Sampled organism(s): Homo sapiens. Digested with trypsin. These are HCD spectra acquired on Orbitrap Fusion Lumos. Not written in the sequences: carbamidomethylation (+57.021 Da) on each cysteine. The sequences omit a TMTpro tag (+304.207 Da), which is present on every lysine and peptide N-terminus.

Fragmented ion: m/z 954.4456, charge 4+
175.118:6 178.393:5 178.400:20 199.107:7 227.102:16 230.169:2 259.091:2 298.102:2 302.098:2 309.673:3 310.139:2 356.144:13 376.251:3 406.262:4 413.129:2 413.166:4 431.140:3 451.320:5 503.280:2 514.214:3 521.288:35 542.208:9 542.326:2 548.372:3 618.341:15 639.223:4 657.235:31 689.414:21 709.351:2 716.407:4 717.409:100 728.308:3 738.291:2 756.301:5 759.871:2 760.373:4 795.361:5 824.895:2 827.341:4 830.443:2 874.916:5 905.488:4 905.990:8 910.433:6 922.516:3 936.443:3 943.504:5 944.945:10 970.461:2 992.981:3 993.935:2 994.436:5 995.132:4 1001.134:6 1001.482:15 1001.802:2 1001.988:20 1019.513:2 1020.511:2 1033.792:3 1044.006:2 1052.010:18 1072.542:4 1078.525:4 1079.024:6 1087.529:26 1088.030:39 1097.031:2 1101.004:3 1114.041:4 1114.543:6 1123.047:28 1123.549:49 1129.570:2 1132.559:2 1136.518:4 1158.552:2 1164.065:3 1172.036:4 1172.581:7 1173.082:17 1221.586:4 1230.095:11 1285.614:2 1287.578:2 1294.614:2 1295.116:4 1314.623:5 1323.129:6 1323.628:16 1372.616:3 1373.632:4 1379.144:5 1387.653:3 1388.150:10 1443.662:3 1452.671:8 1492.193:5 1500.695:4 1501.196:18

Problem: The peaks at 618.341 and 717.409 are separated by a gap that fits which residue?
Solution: The gap comes to 99.068. The residue that fits is valine (V), residue mass 99.068.

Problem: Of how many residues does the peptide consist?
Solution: The peptide has 31 residues.

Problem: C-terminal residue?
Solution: It is arginine (R).

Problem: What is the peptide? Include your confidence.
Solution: TDPVPEEGEDVAATIS(ph)ATETLSEEEQEELRR
Reliability: 99%

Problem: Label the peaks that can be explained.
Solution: 175.118 y_1, 830.443 y_6, 709.351 y_11++, 759.871 y_12++, 874.916 y_14++, 910.433 y_15++, 993.935 y_16++, 1101.004 y_18++, 1136.518 y_19++, 1172.036 y_20++, 406.262 b_1, 521.288 b_2, 618.341 b_3, 717.409 b_4, 943.504 b_6, 1072.542 b_7, 1129.570 b_8, 1373.632 b_10, 1287.578 y_10-NH3, 944.945 y_16-H3PO4++, 1001.482 y_17-H3PO4++, 1052.010 y_18-H3PO4++, 1087.529 y_19-H3PO4++, 1123.047 y_20-H3PO4++, 1172.581 y_21-H3PO4++, 1230.095 y_22-H3PO4++, 1294.614 y_23-H3PO4++, 1323.129 y_24-H3PO4++, 1387.653 y_25-H3PO4++, 1500.695 y_27-H3PO4++, 503.280 b_2-H2O, 689.414 a_4, 199.107 int. PE-CO, 227.102 int. PE, 259.091 int. EE, 302.098 int. GED, 356.144 int. PEE, 413.166 int. PEEG, 431.140 int. EGED, 542.208 int. PEEGE, 657.235 int. PEEGED, 760.373 y_12++ isotope, 994.436 y_16++ isotope, 1001.988 y_17-H3PO4++ isotope, 1088.030 y_19-H3PO4++ isotope, 1123.549 y_20-H3PO4++ isotope, 1173.082 y_21-H3PO4++ isotope, 1295.116 y_23-H3PO4++ isotope, 1323.628 y_24-H3PO4++ isotope, 1388.150 y_25-H3PO4++ isotope

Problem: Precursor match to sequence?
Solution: That is an error of -2.9 ppm, since the calculated m/z is 954.4483.

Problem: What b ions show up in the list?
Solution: b1, b2, b3, b4, b6, b7, b8 and b10.

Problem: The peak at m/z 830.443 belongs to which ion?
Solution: The peak at m/z 830.443 is the ion y_6, which here means the last 6 residues (QEELRR), charge 1+.

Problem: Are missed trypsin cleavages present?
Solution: 1 found, after R30.